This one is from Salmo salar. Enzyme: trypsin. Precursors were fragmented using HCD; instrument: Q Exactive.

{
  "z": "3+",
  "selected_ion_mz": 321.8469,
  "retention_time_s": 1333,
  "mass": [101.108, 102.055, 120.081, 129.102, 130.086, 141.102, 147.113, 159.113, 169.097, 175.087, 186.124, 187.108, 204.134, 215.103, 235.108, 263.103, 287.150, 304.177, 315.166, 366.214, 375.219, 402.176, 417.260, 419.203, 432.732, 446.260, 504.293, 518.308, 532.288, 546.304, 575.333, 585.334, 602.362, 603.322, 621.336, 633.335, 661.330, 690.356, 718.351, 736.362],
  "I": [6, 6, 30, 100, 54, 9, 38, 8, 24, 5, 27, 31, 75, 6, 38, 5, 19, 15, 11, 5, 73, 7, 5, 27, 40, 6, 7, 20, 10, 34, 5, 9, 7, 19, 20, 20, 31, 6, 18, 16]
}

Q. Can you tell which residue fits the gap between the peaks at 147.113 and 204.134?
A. The spacing comes out at 57.021. That corresponds to glycine (G), residue mass 57.021.

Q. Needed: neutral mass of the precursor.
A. It comes to 962.519 Da, via (m/z − 1.00728) × 3.

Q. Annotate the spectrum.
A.
ion	m/z
y1 +K	147.11
y2 +G	204.13
y4 +LE	446.26
y5 +R	602.36
y6++ +F	375.22
y7++ +D	432.73
b2 +VD	215.10
y1-H2O	129.10
y1-NH3	130.09
y2-H2O	186.12
y3-H2O	315.17
y5-NH3	585.33
y6-H2O++	366.21
a2	187.11
internal DF-CO	235.11
internal DF	263.10
internal FR	304.18
internal FRL	417.26
internal DFR	419.20
internal DFRL	532.29
internal FRLE	546.30
immonium K	101.11
immonium E	102.06
immonium F	120.08

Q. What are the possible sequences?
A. VDFRLEGK
Match probability: 0.99
Other candidates: none

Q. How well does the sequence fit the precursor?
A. m/z (calc) = 321.8468; error = +0.4 ppm.